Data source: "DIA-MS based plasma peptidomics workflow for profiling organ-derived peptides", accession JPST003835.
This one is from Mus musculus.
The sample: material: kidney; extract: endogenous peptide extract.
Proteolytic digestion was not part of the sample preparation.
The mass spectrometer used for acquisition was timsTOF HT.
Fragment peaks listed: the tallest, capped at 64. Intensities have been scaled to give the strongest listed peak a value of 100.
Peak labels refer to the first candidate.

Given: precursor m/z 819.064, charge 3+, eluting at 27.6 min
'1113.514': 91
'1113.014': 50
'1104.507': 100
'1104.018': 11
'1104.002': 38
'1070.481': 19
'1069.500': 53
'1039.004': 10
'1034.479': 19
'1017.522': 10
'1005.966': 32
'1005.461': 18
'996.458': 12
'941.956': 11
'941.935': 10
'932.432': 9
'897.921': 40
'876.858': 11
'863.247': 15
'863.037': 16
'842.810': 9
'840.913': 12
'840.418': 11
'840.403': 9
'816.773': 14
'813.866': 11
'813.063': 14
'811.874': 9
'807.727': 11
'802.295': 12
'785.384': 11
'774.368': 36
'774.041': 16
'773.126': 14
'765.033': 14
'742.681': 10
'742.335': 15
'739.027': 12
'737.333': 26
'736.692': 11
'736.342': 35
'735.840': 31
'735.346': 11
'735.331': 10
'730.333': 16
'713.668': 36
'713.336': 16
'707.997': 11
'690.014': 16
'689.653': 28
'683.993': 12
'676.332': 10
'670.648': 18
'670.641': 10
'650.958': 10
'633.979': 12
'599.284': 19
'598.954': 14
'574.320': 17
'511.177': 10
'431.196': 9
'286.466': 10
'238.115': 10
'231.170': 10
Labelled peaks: b21-NH3++ (1104.507) | b21++ M+1 (1113.514) | b20++ (1069.500) | b21++ (1113.014) | b16++ (897.921) | b21-H2O++ (1104.002) | b18++ M+1 (1005.966) | b18++ (1005.461) | y6 (574.320) | p-H2O+++ (813.063) | b18-H2O++ (996.458) | y2 (231.170) | b13++ (735.331) | b15++ (840.403) | b17-H2O++ (932.432)
Interpretation: VEPRTEDSSAHM[Oxidation]LPLDSQGASLV (90%)
Theoretical neutral mass: 2454.1697 Da; Cleavages seen: 7 of 22; Taxon: Mus musculus; Observed mass: 2454.170 Da